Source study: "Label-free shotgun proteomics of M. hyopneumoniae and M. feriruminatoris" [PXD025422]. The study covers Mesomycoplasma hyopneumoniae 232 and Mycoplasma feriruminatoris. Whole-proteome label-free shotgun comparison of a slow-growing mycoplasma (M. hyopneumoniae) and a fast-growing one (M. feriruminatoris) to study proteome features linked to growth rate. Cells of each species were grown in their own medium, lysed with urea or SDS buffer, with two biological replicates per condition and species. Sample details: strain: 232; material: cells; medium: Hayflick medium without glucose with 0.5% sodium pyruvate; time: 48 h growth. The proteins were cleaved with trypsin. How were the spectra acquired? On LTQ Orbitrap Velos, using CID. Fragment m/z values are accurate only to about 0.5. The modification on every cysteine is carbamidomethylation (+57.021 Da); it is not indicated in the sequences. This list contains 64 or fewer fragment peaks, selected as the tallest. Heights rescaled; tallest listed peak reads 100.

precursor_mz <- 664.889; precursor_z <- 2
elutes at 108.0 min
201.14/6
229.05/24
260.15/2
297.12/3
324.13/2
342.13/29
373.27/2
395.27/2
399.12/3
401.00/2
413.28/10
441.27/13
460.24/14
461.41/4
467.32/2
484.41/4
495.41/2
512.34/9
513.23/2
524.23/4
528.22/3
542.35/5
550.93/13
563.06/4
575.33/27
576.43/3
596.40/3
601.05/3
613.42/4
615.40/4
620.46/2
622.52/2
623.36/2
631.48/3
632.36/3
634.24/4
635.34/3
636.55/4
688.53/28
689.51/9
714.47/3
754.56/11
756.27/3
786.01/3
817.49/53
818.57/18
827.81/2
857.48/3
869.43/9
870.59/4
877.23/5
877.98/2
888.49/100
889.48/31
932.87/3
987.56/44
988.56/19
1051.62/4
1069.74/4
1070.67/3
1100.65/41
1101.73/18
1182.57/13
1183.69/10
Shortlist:
#1 VEIVAEIDSLLK (0.99)
Modifications: none
Elemental formula: C60H105N13O20
Calculated mass: 1327.7599 Da
Backbone bonds with an ion: 11 of 11
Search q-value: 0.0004
Protein: Large ribosomal subunit protein uL10 (rplJ, Q5ZZR9)
Residues: 27-38
Measured neutral mass: 1327.763 Da
Fragment matches:
mz,ion
888.49,y8
817.49,y7
987.56,y9
1100.65,y10
889.48,y8 M+1
342.13,b3
688.53,y6
575.33,y5
229.05,b2
988.56,y9 M+1
1101.73,y10 M+1
818.57,y7 M+1
460.24,y4
441.27,b4
1182.57,b11
550.93,y10(2+)
754.56,b7
413.28,a4
1183.69,b11 M+1
869.43,b8
512.34,b5
689.51,y6 M+1
201.14,a2
1051.62,b10-H2O
870.59,b8 M+1
615.40,y11(2+)
461.41,y4 M+1
576.43,y5 M+1
373.27,y3
513.23,b5 M+1
260.15,y2
324.13,b3-H2O